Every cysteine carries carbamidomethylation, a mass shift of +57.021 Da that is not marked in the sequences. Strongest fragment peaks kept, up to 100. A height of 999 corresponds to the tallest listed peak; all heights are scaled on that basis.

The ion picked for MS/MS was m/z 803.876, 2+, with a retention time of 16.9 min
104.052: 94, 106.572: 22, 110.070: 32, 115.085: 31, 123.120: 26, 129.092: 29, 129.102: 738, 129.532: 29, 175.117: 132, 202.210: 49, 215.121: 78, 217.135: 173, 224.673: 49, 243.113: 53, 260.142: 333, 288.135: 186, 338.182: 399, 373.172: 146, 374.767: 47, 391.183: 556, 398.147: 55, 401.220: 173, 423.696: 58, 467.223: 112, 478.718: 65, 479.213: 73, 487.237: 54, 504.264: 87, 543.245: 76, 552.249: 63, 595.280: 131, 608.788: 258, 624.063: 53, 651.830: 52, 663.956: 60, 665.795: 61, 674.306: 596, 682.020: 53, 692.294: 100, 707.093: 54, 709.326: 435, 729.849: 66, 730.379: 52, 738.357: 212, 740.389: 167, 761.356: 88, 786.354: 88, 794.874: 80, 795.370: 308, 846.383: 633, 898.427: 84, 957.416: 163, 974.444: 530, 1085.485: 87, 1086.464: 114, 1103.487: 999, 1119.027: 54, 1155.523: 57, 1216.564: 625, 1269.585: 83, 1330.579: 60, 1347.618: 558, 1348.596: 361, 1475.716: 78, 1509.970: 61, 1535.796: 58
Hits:
1) MKMIEQHNQEYR (0.99)
Modifications: none; Calculated mass: 1605.7392 Da; Explained intensity: 75%; Precursor neutral mass: 1605.737 Da
Explained peaks: [(104.052, "Imm-M"), (110.070, "Imm-H"), (175.117, "y1"), (243.113, "b2-NH3"), (260.142, "b2"), (338.182, "y2"), (373.172, "b3-H2O"), (391.183, "b3"), (423.696, "y6++"), (467.223, "y3"), (478.718, "y7-H2O++"), (479.213, "y7-NH3++"), (487.237, "b4-NH3"), (504.264, "b4"), (543.245, "y8-H2O++"), (552.249, "y8++"), (595.280, "y4"), (608.788, "y9++"), (665.795, "y10-NH3++"), (674.306, "y10++"), (692.294, "y5-NH3"), (709.326, "y5"), (729.849, "y11-NH3++"), (738.357, "y11++"), (761.356, "b6"), (794.874, "precursor-H2O++"), (795.370, "precursor-NH3++"), (846.383, "y6"), (898.427, "b7"), (957.416, "y7-NH3"), (974.444, "y7"), (1085.485, "y8-H2O"), (1086.464, "y8-NH3"), (1103.487, "y8"), (1216.564, "y9"), (1269.585, "b10"), (1330.579, "y10-NH3"), (1347.618, "y10"), (1475.716, "y11")]

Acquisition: Peptides were fragmented with HCD. The sample consists of synthetic peptides.